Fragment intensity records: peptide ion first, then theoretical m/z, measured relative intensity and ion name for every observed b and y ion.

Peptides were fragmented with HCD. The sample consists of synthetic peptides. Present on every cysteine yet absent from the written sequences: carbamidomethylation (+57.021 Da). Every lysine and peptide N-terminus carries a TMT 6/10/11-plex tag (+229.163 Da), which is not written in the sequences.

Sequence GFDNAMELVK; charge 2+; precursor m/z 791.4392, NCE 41
peak 287.19 36 [b1]
peak 376.28 76 [y1]
peak 434.26 19 [b2]
peak 475.34 31 [y2]
peak 549.29 100 [b3]
peak 588.43 22 [y3]
peak 663.33 64 [b4]
peak 717.47 14 [y4]
peak 734.37 64 [b5]
peak 848.51 9 [y5]
peak 865.41 42 [b6]
peak 919.55 6 [y6]
peak 994.45 68 [b7]
peak 1033.59 6 [y7]
peak 1107.53 20 [b8]
peak 1148.62 2 [y8]
peak 1206.60 7 [b9]

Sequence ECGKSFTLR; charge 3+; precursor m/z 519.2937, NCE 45
peak 175.12 100 [y1]
peak 288.20 10 [y2]
peak 359.21 23 [b1]
peak 389.25 7 [y3]
peak 467.27 25 [b4++]
peak 510.78 31 [b5++]
peak 519.24 5 [b2]
peak 519.32 9 [y7++]
peak 536.32 7 [y4]
peak 576.26 8 [b3]
peak 584.32 18 [b6++]
peak 599.33 10 [y8++]
peak 623.35 12 [y5]
peak 634.84 5 [b7++]
peak 691.38 8 [b8++]
peak 1037.63 1 [y7]

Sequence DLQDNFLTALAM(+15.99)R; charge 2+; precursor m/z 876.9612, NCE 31
peak 175.12 42 [y1]
peak 345.20 67 [b1]
peak 458.28 33 [b2]
peak 586.34 25 [b3]
peak 701.37 100 [b4]
peak 815.41 25 [b5]
peak 962.48 25 [b6]
peak 1052.56 17 [y9]
peak 1075.56 25 [b7]
peak 1176.61 17 [b8]
peak 1247.65 17 [b9]
peak 1360.73 17 [b10]
peak 1431.77 8 [b11]

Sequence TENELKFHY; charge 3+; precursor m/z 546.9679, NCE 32
peak 182.08 2 [y1]
peak 319.14 20 [y2]
peak 331.22 1 [b1]
peak 412.24 1 [y4++]
peak 460.26 4 [b2]
peak 466.21 5 [y3]
peak 468.78 3 [y5++]
peak 533.30 1 [y6++]
peak 574.30 8 [b3]
peak 587.35 100 [b6++]
peak 590.32 1 [y7++]
peak 660.88 97 [b7++]
peak 703.35 19 [b4]
peak 729.41 5 [b8++]
peak 816.43 4 [b5]
peak 823.47 5 [y4]
peak 936.55 1 [y5]

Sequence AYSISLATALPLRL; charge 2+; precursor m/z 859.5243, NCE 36
peak 288.20 12 [y2]
peak 301.21 100 [b1]
peak 464.27 70 [b2]
peak 498.34 48 [y4]
peak 551.30 86 [b3]
peak 611.42 15 [y5]
peak 664.39 37 [b4]
peak 682.46 13 [y6]
peak 751.42 52 [b5]
peak 783.51 22 [y7]
peak 793.98 33 [b13++]
peak 854.55 39 [y8]
peak 864.50 37 [b6]
peak 935.54 44 [b7]
peak 967.63 20 [y9]
peak 1036.59 23 [b8]
peak 1054.66 73 [y10]
peak 1107.62 30 [b9]
peak 1167.75 23 [y11]
peak 1220.71 34 [b10]
peak 1254.78 48 [y12]
peak 1417.84 55 [y13]

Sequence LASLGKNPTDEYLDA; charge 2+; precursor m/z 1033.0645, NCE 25
peak 343.25 11 [b1]
peak 414.29 9 [b2]
peak 481.23 1 [y4]
peak 501.32 6 [b3]
peak 571.87 11 [b7++]
peak 610.27 1 [y5]
peak 614.41 8 [b4]
peak 620.39 2 [b8++]
peak 670.92 8 [b9++]
peak 671.43 5 [b5]
peak 728.43 91 [b10++]
peak 792.95 28 [b11++]
peak 874.49 43 [b12++]
peak 923.40 6 [y8]
peak 931.03 56 [b13++]
peak 988.54 100 [b14++]
peak 1028.69 4 [b6]
peak 1037.44 2 [y9]
peak 1142.73 7 [b7]
peak 1451.72 2 [y11]

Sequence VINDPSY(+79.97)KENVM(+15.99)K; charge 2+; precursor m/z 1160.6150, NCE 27
peak 329.24 9 [b1]
peak 376.28 8 [y1]
peak 442.32 9 [b2]
peak 523.31 6 [y2]
peak 556.37 8 [b3]
peak 622.38 2 [y3]
peak 671.39 100 [b4]
peak 736.42 4 [y4]
peak 792.91 1 [b9++]
peak 825.42 31 [y9++]
peak 855.48 1 [b6]
peak 865.47 2 [y5]
peak 882.94 3 [y10++]
peak 899.46 2 [b11++]
peak 939.96 3 [y11++]
peak 972.98 2 [b12++]
peak 996.50 9 [y12++]
peak 1649.84 9 [y9]

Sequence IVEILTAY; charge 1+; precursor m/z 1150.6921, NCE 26
peak 343.25 27 [b1]
peak 442.32 30 [b2]
peak 571.37 76 [b3]
peak 684.45 100 [b4]
peak 797.53 93 [b5]
peak 898.58 55 [b6]
peak 969.62 27 [b7]

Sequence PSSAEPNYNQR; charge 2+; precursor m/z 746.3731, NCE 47
peak 175.12 75 [y1]
peak 303.18 22 [y2]
peak 414.26 27 [b2]
peak 417.22 12 [y3]
peak 501.29 54 [b3]
peak 572.32 58 [b4]
peak 580.28 13 [y4]
peak 694.33 6 [y5]
peak 701.37 100 [b5]
peak 791.38 78 [y6]
peak 798.42 7 [b6]
peak 912.46 23 [b7]
peak 991.46 4 [y8]
peak 1078.49 6 [y9]
peak 1165.52 5 [y10]

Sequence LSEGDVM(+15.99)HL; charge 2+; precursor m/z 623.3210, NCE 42
peak 269.16 35 [y2]
peak 343.25 13 [b1]
peak 416.20 2 [y3]
peak 430.29 6 [b2]
peak 559.33 9 [b3]
peak 616.35 6 [b4]
peak 731.38 100 [b5]
peak 830.45 29 [b6]
peak 977.48 4 [b7]

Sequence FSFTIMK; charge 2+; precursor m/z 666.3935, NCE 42
peak 376.28 100 [y1]
peak 377.24 84 [b1]
peak 464.27 74 [b2]
peak 507.32 95 [y2]
peak 611.34 50 [b3]
peak 620.40 43 [y3]
peak 712.39 95 [b4]
peak 721.45 38 [y4]
peak 825.47 37 [b5]
peak 868.52 18 [y5]
peak 955.55 33 [y6]
peak 956.51 17 [b6]

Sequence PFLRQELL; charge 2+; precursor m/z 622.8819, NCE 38
peak 132.10 14 [y1]
peak 245.19 14 [y2]
peak 372.24 33 [b4++]
peak 436.27 10 [b5++]
peak 474.29 33 [b2]
peak 500.79 100 [b6++]
peak 557.33 38 [b7++]
peak 658.39 10 [y5]
peak 743.48 10 [b4]
peak 771.47 5 [y6]
peak 918.54 10 [y7]